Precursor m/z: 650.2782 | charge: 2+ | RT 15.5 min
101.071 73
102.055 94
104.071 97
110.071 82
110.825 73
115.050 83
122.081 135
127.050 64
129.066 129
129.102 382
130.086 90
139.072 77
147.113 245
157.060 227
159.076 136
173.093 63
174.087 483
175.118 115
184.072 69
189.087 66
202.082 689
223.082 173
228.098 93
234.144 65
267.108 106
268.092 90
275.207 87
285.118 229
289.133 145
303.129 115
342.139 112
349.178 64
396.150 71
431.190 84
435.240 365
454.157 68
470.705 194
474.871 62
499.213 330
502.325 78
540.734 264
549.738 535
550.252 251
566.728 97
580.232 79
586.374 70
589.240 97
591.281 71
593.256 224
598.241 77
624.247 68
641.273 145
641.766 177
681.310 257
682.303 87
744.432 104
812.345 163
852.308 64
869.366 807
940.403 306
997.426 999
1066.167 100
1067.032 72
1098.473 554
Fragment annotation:
101.071 → int(GA-CO)
129.066 → int(GA)
129.102 → y1-H2O
130.086 → y1-NH3
147.113 → y1
159.076 → int(TG)
174.087 → a2
184.072 → b2-H2O
189.087 → int(ST)
202.082 → b2
275.207 → y2
285.118 → b3-H2O
289.133 → int(C(cam)K)
303.129 → b3
342.139 → b4-H2O
431.190 → b5
435.240 → y3
470.705 → y8^2
499.213 → y9^2
540.734 → y10-H2O^2
549.738 → y10^2
593.256 → y11^2
641.273 → precursor-H2O^2
641.766 → precursor-NH3^2
681.310 → y5
812.345 → y6
869.366 → y7
940.403 → y8
997.426 → y9
1098.473 → y10
Peptide matches:
  NSTGAGMMDC(cam)KK (confidence 99%)
Calculated mass: 1298.5417 Da
Precursor mass error: +0.1 ppm
Explained intensity: 72%
Measured neutral mass: 1298.542 Da

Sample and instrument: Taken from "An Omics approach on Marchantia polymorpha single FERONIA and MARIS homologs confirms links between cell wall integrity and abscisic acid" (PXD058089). Taxonomy: Marchantia polymorpha. Conditions of this sample: run type: fraction series; material: thallus with rhizoids; pooled conditions: Tak-1, Tak-2, Mpfer-1, Mpmri-1; extract: strong cation exchange fractionation; fraction: SCX fraction 6. Digestion protease: trypsin. The mass spectrometer used was Q Exactive Plus, with HCD as the fragmentation method.